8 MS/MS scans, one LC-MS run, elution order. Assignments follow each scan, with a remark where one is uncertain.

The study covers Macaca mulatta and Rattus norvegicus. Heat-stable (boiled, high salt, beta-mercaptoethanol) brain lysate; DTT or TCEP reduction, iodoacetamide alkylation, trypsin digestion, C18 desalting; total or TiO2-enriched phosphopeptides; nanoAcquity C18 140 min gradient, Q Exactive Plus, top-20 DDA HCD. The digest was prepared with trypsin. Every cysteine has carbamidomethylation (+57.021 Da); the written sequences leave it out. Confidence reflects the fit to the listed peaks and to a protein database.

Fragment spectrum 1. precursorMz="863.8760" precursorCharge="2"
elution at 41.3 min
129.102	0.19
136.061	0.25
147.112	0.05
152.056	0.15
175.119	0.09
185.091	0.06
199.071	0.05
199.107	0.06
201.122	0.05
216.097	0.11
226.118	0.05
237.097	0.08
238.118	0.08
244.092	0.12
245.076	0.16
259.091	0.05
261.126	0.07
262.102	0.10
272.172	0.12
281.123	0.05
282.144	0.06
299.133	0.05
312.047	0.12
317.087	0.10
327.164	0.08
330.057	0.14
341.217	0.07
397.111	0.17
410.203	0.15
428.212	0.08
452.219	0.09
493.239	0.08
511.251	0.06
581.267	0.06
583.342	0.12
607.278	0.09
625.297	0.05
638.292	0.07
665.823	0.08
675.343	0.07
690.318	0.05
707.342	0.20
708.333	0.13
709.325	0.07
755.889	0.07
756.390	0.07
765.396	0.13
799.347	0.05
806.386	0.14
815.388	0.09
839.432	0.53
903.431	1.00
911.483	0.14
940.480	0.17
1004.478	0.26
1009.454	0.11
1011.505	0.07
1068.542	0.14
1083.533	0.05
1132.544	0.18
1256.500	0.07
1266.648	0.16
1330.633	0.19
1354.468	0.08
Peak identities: 175.119 = y1 | 581.267 = y5 | 638.292 = y6 | 709.325 = y7 | 806.386 = y8 | 903.431 = y9 | 452.219 = y9++ | 1004.478 = y10 | 1132.544 = y12 | 1330.633 = y14 | 665.823 = y14++ | 216.097 = b2 | 397.111 = b3 | 839.432 = y9-CH4SO | 940.480 = y10-CH4SO | 1068.542 = y12-CH4SO | 707.342 = y15-H3PO4++ | 199.071 = b2-NH3 | 299.133 = b3-H3PO4 | 625.297 = b7-H3PO4 | 226.118 = PAG internal | 327.164 = PTGA internal | 428.212 = PTGAT internal
Putative peptide: NTT(+79.97)PTGATPPAGM(+15.99)ASTR
Est. probability: 99%

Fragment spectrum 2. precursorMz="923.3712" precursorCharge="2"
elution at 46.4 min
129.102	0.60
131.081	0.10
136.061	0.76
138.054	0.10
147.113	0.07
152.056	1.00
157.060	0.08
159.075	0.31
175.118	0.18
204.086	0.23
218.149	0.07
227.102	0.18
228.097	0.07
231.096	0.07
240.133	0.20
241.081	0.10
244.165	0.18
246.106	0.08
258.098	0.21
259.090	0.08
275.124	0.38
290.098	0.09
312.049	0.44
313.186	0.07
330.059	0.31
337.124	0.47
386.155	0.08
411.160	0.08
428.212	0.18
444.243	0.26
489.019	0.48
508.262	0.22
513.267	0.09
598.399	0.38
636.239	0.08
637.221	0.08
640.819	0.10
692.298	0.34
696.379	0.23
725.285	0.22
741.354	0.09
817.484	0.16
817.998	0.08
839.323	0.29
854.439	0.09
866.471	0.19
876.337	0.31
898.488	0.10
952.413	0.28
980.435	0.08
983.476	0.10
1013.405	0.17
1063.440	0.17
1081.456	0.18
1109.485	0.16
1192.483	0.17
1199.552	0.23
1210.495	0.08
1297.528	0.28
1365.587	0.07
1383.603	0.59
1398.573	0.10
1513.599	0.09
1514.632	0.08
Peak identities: 147.113 = y1 | 244.165 = y2 | 411.160 = y3 | 725.285 = y6 | 839.323 = y7 | 952.413 = y8 | 1081.456 = y9 | 1210.495 = y10 | 1297.528 = y11 | 1398.573 = y12 | 1513.599 = y13 | 159.075 = b2 | 246.106 = b3 | 636.239 = b7 | 1192.483 = b12 | 129.102 = y1-H2O | 313.186 = y3-H3PO4 | 428.212 = y4-H3PO4 | 637.221 = y5-NH3 | 741.354 = y7-H3PO4 | 854.439 = y8-H3PO4 | 983.476 = y9-H3PO4 | 1063.440 = y9-H2O | 1199.552 = y11-H3PO4 | 228.097 = b3-H2O | 131.081 = a2 | 290.098 = SSD internal
Putative peptide: SASSDTSEELNAQDS(+79.97)PK
Est. probability: 99%

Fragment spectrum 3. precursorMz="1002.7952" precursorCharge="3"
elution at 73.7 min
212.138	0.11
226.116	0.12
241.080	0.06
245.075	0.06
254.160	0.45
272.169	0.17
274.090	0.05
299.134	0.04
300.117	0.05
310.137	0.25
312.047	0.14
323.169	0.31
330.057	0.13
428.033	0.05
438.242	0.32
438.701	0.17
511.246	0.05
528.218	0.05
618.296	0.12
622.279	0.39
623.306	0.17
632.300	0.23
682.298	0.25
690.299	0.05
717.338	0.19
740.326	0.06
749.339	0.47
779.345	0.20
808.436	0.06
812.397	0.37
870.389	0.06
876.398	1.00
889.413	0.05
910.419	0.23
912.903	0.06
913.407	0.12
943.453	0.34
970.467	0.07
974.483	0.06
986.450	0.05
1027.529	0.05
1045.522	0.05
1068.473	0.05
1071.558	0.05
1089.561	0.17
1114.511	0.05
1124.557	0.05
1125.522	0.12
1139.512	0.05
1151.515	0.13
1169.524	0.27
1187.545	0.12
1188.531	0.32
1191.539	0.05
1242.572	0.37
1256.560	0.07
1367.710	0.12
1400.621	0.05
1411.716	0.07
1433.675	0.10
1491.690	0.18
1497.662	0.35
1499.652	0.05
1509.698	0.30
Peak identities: 528.218 = y4 | 682.298 = y6 | 779.345 = y7 | 876.398 = y8 | 438.701 = y8++ | 1188.531 = y11 | 1400.621 = y13 | 1497.662 = y14 | 749.339 = y14++ | 910.419 = y17++ | 254.160 = b2 | 690.299 = b6 | 1187.545 = b11 | 1509.698 = b14 | 1114.511 = b21++ | 618.296 = y6-CH4SO | 812.397 = y8-CH4SO | 1433.675 = y14-CH4SO | 717.338 = y14-CH4SO++ | 740.326 = y14-H2O++ | 438.242 = b4-H3PO4 | 870.389 = b8-H2O | 1068.473 = b10-H2O | 1089.561 = b11-H3PO4 | 1169.524 = b11-H2O | 1411.716 = b14-H3PO4 | 1491.690 = b14-H2O | 226.116 = PQ internal | 300.117 = DPS internal | 310.137 = PPD internal | 323.169 = PPQ internal | 622.279 = PPDPSQ internal | 632.300 = PPQPPD internal
Putative peptide: RPTT(+79.97)PGPTPTTPPQPPDPSQPPPGPM(+15.99)QH
Est. probability: 55%
Not ruled out: RPT(+79.97)TPGPTPTTPPQPPDPSQPPPGPM(+15.99)QH (prob. 15%); RPTTPGPT(+79.97)PTTPPQPPDPSQPPPGPM(+15.99)QH (prob. 10%)

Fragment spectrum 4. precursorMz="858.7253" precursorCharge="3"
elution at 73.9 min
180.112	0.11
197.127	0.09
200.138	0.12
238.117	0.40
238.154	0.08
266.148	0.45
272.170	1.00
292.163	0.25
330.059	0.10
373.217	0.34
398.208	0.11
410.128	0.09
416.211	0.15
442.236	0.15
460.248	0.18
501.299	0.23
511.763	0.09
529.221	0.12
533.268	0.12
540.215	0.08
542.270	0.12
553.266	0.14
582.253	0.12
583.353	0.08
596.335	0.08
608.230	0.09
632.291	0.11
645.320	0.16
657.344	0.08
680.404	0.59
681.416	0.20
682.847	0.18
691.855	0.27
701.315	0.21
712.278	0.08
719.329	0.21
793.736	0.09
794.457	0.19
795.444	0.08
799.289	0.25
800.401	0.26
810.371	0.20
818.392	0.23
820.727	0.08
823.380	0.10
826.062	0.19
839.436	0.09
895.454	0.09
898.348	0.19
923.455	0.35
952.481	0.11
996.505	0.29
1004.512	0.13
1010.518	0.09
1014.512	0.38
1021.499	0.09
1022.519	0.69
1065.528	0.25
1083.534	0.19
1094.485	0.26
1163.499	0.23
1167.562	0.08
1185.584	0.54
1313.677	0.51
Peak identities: 272.170 = y2 | 540.215 = y4 | 799.289 = y7 | 1094.485 = y10 | 200.138 = b2 | 416.211 = b4 | 553.266 = b5 | 810.371 = b8 | 923.455 = b9 | 1022.519 = b10 | 511.763 = b10++ | 1185.584 = b11 | 1313.677 = b12 | 657.344 = b12++ | 442.236 = y4-H3PO4 | 701.315 = y7-H3PO4 | 996.505 = y10-H3PO4 | 1163.499 = y11-H3PO4 | 582.253 = y11-H3PO4++ | 1004.512 = b10-H2O | 1167.562 = b11-H2O | 691.855 = b13-H3PO4++ | 839.436 = b16-H3PO4++ | 895.454 = a9 | 826.062 = parent-H3PO4+++ | 197.127 = PV internal | 292.163 = YK internal
Putative peptide: AKTDHGAEIVYKS(+79.97)PVVSGDTS(+79.97)PR
Est. probability: 75%
Not ruled out: AKTDHGAEIVYKS(+79.97)PVVS(+79.97)GDTSPR (prob. 20%)

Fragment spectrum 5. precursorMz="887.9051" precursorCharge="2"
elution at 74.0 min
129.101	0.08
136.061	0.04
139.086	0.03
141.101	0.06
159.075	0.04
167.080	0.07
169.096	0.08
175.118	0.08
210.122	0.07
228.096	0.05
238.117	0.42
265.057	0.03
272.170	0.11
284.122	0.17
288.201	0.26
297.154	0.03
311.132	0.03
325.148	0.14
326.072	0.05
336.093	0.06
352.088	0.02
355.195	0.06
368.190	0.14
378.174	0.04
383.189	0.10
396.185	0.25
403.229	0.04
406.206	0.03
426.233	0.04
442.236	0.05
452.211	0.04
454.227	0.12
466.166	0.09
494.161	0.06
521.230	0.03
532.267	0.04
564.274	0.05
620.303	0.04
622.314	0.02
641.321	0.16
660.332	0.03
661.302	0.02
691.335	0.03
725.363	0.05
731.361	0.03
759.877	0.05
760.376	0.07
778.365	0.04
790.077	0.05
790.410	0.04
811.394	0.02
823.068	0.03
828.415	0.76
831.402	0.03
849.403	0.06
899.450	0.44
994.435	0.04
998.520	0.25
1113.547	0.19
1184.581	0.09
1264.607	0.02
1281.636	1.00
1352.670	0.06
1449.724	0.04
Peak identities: 175.118 = y1 | 288.201 = y2 | 403.229 = y3 | 532.267 = y4 | 660.332 = y5 | 731.361 = y6 | 828.415 = y7 | 899.450 = y8 | 998.520 = y9 | 1113.547 = y10 | 1184.581 = y11 | 1281.636 = y12 | 641.321 = y12++ | 1352.670 = y13 | 1449.724 = y14 | 725.363 = y14++ | 159.075 = b2 | 326.072 = b3 | 494.161 = b5 | 811.394 = y7-NH3 | 1264.607 = y12-NH3 | 759.877 = y15-H3PO4++ | 228.096 = b3-H3PO4 | 325.148 = b4-H3PO4 | 396.185 = b5-H3PO4 | 564.274 = b7-H3PO4 | 778.365 = b9-H3PO4 | 849.403 = b10-H3PO4 | 466.166 = a5 | 141.101 = PA-CO internal | 169.096 = PA internal | 265.057 = S(+79.97)P internal | 284.122 = PAD internal | 297.154 = PAQ internal | 336.093 = AS(+79.97)P internal | 368.190 = APAQ internal | 383.189 = PADV internal | 452.211 = PAPAD internal | 454.227 = PADVA internal | 760.376 = y15-H3PO4++ isotope
Putative peptide: SAS(+79.97)PAPADVAPAQEDLR
Est. probability: 99%

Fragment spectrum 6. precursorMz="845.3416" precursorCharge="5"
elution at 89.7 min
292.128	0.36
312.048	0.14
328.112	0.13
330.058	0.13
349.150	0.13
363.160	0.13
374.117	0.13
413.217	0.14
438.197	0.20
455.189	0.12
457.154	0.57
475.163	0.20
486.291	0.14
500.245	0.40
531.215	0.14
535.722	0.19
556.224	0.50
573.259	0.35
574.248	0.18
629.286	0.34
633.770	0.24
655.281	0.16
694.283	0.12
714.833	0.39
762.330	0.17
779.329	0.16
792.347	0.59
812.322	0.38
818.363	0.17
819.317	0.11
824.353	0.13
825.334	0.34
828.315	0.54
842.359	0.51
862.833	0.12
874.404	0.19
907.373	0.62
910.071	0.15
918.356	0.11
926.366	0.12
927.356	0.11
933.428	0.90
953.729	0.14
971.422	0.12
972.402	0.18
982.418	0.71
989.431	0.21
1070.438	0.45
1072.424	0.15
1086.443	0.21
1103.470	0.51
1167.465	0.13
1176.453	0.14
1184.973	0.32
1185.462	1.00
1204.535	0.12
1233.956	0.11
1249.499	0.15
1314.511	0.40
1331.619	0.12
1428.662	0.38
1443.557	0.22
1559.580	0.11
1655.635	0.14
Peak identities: 413.217 = y3 | 500.245 = y4 | 629.286 = y5 | 792.347 = y6 | 907.373 = y7 | 1070.438 = y8 | 535.722 = y8++ | 1185.462 = y9 | 1314.511 = y10 | 1443.557 = y11 | 1655.635 = y13 | 828.315 = y13++ | 1233.956 = y20++ | 573.259 = b6 | 842.359 = b9 | 989.431 = b10 | 1103.470 = b11 | 633.770 = b12++ | 1167.465 = y9-H2O | 819.317 = y13-H2O++ | 862.833 = y14-H3PO4++ | 927.356 = y15-H3PO4++ | 455.189 = b5-NH3 | 824.353 = b9-H2O | 825.334 = b9-NH3 | 971.422 = b10-H2O | 972.402 = b10-NH3 | 1086.443 = b11-NH3 | 1249.499 = b12-NH3 | 292.128 = YQ internal | 349.150 = NYA internal | 374.117 = DEE internal | 531.215 = PGDFN internal | 694.283 = PGDFNY internal
Putative peptide: DNGGKTPGDFNYAYQKPESTTES(+79.97)PDEEDYDYESHEK
Est. probability: 95%

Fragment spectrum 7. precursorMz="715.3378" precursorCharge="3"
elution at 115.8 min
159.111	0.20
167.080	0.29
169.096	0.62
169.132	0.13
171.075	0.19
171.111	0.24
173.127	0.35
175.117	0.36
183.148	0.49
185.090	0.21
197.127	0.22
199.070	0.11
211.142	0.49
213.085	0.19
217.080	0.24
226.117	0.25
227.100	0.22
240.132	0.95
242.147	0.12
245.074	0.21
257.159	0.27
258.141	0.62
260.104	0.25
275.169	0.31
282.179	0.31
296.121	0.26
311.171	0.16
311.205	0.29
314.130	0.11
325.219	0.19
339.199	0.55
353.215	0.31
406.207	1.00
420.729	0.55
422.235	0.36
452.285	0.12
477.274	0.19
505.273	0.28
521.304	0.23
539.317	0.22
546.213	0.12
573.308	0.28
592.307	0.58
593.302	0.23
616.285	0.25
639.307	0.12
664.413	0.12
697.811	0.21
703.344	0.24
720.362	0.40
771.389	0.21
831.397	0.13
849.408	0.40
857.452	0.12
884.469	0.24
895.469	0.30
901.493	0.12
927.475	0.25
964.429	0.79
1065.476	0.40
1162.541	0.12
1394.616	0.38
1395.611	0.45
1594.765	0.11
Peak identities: 275.169 = y2 | 406.207 = y3 | 505.273 = y4 | 592.307 = y5 | 720.362 = y6 | 849.408 = y7 | 964.429 = y8 | 1065.476 = y9 | 1162.541 = y10 | 211.142 = b2 | 282.179 = b3 | 353.215 = b4 | 452.285 = b5 | 539.317 = b6 | 257.159 = y2-H2O | 258.141 = y2-NH3 | 703.344 = y6-NH3 | 831.397 = y7-H2O | 616.285 = y11-H3PO4++ | 1394.616 = y12-H3PO4 | 697.811 = y12-H3PO4++ | 521.304 = b6-H2O | 884.469 = b9-H3PO4 | 183.148 = a2 | 325.219 = a4 | 169.096 = PA internal | 171.111 = AV internal | 199.070 = TD-H2O internal | 217.080 = TD internal | 240.132 = PAA internal | 242.147 = AAV internal | 245.074 = DE internal | 260.104 = MQ internal | 296.121 = PTD-H2O internal | 314.130 = PTD internal | 339.199 = PAAV internal | 1395.611 = y12-H3PO4 isotope
Putative peptide: LPAAVSLYS(+79.97)PTDEQSVMQK
Est. probability: 99%

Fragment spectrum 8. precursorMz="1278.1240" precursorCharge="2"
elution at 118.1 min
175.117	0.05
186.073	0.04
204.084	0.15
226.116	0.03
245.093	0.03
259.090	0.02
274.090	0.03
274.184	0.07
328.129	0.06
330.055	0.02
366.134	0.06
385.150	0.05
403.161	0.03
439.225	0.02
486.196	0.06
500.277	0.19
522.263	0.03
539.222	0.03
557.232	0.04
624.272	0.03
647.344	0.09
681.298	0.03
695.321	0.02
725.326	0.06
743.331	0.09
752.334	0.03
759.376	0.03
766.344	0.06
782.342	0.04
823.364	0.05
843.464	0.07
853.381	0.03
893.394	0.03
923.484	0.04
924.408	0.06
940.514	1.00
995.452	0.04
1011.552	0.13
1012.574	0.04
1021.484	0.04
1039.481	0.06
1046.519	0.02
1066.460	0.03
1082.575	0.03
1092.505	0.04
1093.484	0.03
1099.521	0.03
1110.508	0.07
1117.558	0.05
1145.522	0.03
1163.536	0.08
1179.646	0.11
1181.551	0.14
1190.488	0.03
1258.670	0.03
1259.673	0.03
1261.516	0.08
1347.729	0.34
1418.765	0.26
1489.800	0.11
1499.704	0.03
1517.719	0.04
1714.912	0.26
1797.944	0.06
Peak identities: 175.117 = y1 | 274.184 = y2 | 500.277 = y4 | 647.344 = y5 | 843.464 = y7 | 940.514 = y8 | 1011.552 = y9 | 1179.646 = y11 | 1347.729 = y13 | 1418.765 = y14 | 1489.800 = y15 | 1714.912 = y17 | 923.484 = y8-NH3 | 1258.670 = y12-H2O | 1259.673 = y12-NH3 | 1797.944 = y18-H3PO4 | 743.331 = b8-H3PO4 | 1039.481 = b11-H3PO4 | 1110.508 = b12-H3PO4 | 1190.488 = b12-H2O | 1181.551 = b13-H3PO4 | 1261.516 = b13-H2O | 1517.719 = b17-H3PO4 | 226.116 = PQ internal | 245.093 = PM(+15.99) internal | 403.161 = TGPM(+15.99) internal | 439.225 = PQAAA internal
Putative peptide: SVATGPM(+15.99)T(+79.97)PQAAAPPAAPPVFPEVR
Est. probability: 80%
Not ruled out: S(+79.97)VATGPM(+15.99)TPQAAAPPAAPPVFPEVR (prob. 10%); SVAT(+79.97)GPM(+15.99)TPQAAAPPAAPPVFPEVR (prob. 10%)